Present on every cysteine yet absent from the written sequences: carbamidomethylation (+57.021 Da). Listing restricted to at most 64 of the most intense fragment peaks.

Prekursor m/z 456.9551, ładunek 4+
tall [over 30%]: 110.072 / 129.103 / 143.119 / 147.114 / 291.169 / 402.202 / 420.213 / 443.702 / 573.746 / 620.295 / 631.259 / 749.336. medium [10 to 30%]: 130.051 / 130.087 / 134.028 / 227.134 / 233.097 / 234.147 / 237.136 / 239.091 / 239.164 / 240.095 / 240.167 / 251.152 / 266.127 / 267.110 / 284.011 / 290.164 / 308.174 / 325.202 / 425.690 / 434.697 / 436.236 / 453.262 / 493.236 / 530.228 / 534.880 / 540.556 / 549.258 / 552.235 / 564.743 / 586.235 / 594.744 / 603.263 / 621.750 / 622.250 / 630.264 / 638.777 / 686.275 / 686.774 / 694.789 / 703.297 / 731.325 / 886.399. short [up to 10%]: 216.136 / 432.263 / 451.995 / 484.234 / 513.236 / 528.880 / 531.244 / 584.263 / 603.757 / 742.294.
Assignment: GLHQQ(deam)DCVHEAEEGSK
Estimated confidence: 80%
Alternatives: GLHQ(deam)QDCVHEAEEGSK (15%)
Neutral mass: 1823.791 Da
Peak labels (top candidate):
ion	m/z
y1	147.11
y2	234.15
y3	291.17
y4	420.21
y5	549.26
y6	620.30
y7	749.34
y8	886.40
y8 2+	443.70
y9 2+	493.24
y14 3+	552.24
b3	308.17
b4	436.24
b10 2+	603.26
b11 2+	638.78
b12 2+	703.30
y1-H2O	129.10
y1-NH3	130.09
y2-H2O	216.14
y4-H2O	402.20
y5-H2O	531.24
y5-H2O 2+	266.13
y7-H2O	731.33
y8-H2O 2+	434.70
y9-H2O 2+	484.23
y10-NH3 2+	564.74
y11-NH3 2+	622.25
y12-NH3 2+	686.77
b3-H2O	290.16
b9-NH3 2+	530.23
b10-NH3 2+	594.74
b11-NH3 2+	630.26
b12-NH3 2+	694.79
a2	143.12
int(VH)	237.14
int(LH)	251.15
int(HE)	267.11
immonium H	110.07

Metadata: The sample was prepared from Homo sapiens. The proteins were cleaved with trypsin. Fragmentation by HCD.